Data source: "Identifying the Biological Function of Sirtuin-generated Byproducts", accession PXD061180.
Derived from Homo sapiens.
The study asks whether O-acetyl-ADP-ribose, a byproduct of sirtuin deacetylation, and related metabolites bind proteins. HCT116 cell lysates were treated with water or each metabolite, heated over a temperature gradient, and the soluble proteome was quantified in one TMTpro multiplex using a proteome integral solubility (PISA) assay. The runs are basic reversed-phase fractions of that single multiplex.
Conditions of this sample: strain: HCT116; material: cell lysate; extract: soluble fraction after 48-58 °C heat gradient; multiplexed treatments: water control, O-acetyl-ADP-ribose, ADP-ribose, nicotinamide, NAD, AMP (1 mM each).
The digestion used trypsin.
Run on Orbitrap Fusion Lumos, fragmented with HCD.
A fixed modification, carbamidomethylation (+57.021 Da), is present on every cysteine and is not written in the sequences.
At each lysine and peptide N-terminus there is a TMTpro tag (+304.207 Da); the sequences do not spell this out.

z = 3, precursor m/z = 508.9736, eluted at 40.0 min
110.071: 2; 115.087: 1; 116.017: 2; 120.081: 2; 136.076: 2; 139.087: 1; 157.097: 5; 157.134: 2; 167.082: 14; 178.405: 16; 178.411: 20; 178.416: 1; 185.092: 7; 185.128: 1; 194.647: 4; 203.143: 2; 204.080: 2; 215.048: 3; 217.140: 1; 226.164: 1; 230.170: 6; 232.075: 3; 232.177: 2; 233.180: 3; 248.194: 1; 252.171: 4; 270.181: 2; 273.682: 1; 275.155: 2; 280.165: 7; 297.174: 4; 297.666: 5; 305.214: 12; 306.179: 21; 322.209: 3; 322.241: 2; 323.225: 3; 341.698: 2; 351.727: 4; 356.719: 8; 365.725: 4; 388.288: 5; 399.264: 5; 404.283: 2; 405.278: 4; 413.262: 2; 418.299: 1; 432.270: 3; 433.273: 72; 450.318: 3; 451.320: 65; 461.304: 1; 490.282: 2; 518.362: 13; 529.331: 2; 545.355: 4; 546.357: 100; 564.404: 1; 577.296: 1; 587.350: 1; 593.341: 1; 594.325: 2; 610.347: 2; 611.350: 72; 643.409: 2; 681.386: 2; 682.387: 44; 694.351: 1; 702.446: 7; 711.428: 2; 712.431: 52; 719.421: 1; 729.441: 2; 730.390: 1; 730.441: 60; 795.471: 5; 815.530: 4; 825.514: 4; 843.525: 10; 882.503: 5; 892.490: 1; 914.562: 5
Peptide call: QLPSLACK
Estimated confidence: 99%
PTMs: only the fixed ones | Monoisotopic mass: 1523.8991 Da | Mass error: -0.1 ppm | Cleavages seen: 7 of 7 | From protein: Lamina-associated polypeptide 2, isoform alpha (TMPO, P42166) | Protein positions: 512-519 | Organism: Homo sapiens | Precursor neutral mass: 1523.899 Da | Residues the ladder does not order: none
Ions assigned: 157.097 PS-CO internal, 157.134 LA-CO internal, 167.082 PS-H2O internal, 185.092 PS internal, 185.128 LA internal, 204.080 AC-CO internal, 226.164 y1++, 232.075 AC internal, 297.666 y2-NH3++, 305.214 intact tag, 306.179 y2++, 341.698 y3++, 405.278 a1, 433.273 b1, 451.320 y1, 490.282 y6++, 518.362 a2, 529.331 b2-NH3, 546.357 b2, 593.341 y2-H2O, 594.325 y2-NH3, 611.350 y2, 643.409 b3, 682.387 y3, 702.446 a4, 712.431 b4-H2O, 730.441 b4, 795.471 y4, 815.530 a5, 825.514 b5-H2O, 843.525 b5, 882.503 y5, 914.562 b6